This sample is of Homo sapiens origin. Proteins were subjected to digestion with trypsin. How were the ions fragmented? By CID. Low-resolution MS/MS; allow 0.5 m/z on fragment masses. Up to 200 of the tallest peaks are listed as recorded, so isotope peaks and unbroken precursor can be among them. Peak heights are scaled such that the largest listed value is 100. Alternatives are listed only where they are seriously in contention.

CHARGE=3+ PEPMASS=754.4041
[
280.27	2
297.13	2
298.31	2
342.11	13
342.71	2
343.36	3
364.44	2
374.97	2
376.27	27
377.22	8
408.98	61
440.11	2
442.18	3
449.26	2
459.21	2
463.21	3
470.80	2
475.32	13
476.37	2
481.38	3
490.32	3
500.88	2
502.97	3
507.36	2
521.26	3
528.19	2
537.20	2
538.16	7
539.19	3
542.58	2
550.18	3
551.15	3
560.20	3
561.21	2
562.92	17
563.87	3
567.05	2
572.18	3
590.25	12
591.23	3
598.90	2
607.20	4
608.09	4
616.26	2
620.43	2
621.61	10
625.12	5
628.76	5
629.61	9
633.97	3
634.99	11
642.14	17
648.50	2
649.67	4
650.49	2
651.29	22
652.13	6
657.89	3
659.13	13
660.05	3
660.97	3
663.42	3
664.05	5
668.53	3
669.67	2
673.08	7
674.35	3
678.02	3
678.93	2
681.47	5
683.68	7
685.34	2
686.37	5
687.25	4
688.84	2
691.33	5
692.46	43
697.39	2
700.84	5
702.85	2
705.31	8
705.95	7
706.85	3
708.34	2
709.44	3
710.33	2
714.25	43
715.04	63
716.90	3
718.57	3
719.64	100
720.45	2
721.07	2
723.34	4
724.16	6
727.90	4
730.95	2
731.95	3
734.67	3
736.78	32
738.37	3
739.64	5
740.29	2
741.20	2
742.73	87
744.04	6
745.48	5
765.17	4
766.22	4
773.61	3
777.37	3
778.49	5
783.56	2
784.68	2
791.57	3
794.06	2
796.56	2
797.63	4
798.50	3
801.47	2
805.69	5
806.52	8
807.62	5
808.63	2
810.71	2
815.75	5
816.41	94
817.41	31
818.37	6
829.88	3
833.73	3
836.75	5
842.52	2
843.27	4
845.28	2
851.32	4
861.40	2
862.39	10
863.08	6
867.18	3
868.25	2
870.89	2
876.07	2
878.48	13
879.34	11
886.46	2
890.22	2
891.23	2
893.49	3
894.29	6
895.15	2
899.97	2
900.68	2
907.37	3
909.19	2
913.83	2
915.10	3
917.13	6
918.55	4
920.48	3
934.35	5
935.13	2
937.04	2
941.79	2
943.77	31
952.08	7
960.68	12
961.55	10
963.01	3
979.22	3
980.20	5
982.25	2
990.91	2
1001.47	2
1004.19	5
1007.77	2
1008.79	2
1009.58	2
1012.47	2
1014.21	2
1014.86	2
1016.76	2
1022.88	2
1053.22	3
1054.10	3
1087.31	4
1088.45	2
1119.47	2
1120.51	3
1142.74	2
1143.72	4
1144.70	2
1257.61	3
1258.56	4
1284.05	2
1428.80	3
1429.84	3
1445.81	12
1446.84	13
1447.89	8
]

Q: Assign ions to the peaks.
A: 376.27 (y1+ +K(tmt)), 475.32 (y2+ +V), 590.25 (y3+ +D), 816.41 (y5+ +PE), 408.98 (y5++), 642.14 (y9++), 692.46 (y10++ +T), 862.39 (y13++ +INI), 960.68 (y15++ +PV), 342.11 (b3+ +QNV), 651.29 (b6+ +PVI), 878.48 (b8+ +NI), 1257.61 (b11+ +TYD), 629.61 (b11++), 1445.81 (b13+ +ST), 943.77 (b17++), 562.92 (b10-H2O++), 714.25 (b13-H2O++), 377.22 (y1+ M+1), 476.37 (y2+ M+1), 591.23 (y3+ M+1), 652.13 (b6+ M+1), 817.41 (y5+ M+1), 1446.84 (b13+ M+1)

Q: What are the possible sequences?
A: QNVPVINITYDSTPEDVK(tmt) [near certain]

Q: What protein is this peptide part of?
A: Epidermal growth factor receptor kinase substrate 8 (EPS8, Q12929), residues 714 to 731.

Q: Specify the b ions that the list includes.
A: b3, b6, b8, b11, b13 and b17.